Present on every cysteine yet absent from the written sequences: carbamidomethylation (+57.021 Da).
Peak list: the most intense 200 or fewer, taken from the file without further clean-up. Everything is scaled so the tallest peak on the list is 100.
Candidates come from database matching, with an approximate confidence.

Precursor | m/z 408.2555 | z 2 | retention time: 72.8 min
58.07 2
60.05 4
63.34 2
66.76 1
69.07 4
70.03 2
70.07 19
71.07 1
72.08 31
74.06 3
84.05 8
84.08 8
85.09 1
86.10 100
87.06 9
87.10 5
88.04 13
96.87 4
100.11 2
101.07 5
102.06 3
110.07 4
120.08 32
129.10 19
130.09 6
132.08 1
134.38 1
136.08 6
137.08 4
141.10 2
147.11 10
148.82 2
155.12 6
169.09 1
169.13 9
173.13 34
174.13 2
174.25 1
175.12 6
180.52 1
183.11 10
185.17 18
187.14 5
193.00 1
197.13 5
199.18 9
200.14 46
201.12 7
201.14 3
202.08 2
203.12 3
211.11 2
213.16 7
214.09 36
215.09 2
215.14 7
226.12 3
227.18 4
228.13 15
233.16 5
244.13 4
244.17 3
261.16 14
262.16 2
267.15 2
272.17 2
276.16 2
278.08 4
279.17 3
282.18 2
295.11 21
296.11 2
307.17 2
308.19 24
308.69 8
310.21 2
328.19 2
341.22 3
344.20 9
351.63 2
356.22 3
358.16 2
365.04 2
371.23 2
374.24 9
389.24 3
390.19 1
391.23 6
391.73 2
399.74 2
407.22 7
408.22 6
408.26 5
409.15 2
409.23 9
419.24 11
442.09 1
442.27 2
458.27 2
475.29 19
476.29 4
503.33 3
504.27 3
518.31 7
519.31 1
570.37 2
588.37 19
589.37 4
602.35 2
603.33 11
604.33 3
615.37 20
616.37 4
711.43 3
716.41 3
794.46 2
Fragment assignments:
y1 147.11
y2 261.16
y3 374.24
y4 475.29
y5 588.37
b2 228.13
b3 341.22
b4 442.27
y1-H2O 129.10
y1-NH3 130.09
y2-NH3 244.13
y5-H2O 570.37
b2-NH3 211.11
a1 87.06
a2 200.14
precursor-NH3++ 399.74
Imm-T 74.06
Imm-K-NH3 84.08
Imm-L/I 86.10
Imm-L/I isotope 87.10
a2 isotope 201.14
y2 isotope 262.16
y4 isotope 476.29
y5 isotope 589.37
Assignment: NLITLNK
Estimated confidence: near certain
Formula: C36H66N10O11 | Theoretical neutral mass: 814.4913 Da | Mass error: +6.4 ppm | Matched intensity: 36% | Bond coverage: 5 of 6 | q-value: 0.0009 | Organism: Saccharomyces cerevisiae | Stretches of unproven order: N1-L2

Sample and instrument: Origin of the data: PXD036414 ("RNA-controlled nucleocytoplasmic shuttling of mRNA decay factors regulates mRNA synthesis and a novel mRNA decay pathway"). In terms of species, the sample is from Saccharomyces cerevisiae. Recorded for this sample: treatment: anti-FLAG pull-down (bait Xrn1-FLAG); extract: SDS-PAGE in-gel tryptic digest. Digestion enzyme: trypsin. MS/MS on Q Exactive, fragmentation by HCD.